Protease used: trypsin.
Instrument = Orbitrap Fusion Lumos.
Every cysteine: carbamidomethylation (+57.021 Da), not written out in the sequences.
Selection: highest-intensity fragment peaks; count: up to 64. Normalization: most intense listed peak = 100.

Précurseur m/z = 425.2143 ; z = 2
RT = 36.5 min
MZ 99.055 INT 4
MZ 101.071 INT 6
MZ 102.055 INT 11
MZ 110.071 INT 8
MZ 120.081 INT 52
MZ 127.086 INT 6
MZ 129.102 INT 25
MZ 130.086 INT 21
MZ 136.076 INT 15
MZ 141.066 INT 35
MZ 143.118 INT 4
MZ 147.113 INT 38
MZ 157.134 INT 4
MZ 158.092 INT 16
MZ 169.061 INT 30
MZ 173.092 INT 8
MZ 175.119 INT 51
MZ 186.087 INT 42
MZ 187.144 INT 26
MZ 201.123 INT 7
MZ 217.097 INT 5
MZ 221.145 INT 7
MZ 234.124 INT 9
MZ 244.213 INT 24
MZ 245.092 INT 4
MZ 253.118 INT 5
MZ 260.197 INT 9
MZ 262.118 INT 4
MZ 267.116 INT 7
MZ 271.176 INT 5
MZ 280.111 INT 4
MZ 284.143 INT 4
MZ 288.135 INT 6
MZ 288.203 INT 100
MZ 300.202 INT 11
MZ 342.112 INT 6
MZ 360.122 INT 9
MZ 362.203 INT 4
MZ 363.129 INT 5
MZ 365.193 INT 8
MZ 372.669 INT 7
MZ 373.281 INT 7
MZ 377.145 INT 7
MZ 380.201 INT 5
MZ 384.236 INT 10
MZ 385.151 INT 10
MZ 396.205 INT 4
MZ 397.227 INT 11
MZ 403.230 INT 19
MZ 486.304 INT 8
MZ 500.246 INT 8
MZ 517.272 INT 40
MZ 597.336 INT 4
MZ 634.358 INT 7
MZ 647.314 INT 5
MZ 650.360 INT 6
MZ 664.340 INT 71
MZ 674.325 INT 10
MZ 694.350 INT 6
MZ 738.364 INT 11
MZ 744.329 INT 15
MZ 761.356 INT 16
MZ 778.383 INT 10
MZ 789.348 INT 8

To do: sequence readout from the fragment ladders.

Neutral precursor mass: 848.414 Da, from m/z 425.2143 at charge 2+.

Take water plus a proton (19.018) as the start and read the y series from the C-terminus:
y1 175.119: +156.101 = R
y2 288.203: +113.084 = L/I
y3 403.230: +115.027 = D
y4 517.272: +114.042 = N
y5 664.340: +147.068 = F
y6 778.383: +114.043 = N
Subtracting the last y ion from MH+: 71.04 = A

For the matched peptide, ANFNDIR, the calculated mass is 848.414 Da. Note that the steps do not separate L from I.

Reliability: 99%
Fragment ions:
- 288.203: y2
- 664.340: y5
- 120.081: immonium F
- 175.119: y1
- 186.087: b2
- 517.272: y4
- 169.061: b2-NH3
- 403.230: y3
- 158.092: a2
- 761.356: y6-NH3
- 778.383: y6
- 234.124: internal NF-CO
- 500.246: y4-NH3
- 377.145: internal FND
- 647.314: y5-NH3
- 271.176: y2-NH3
- 262.118: internal NF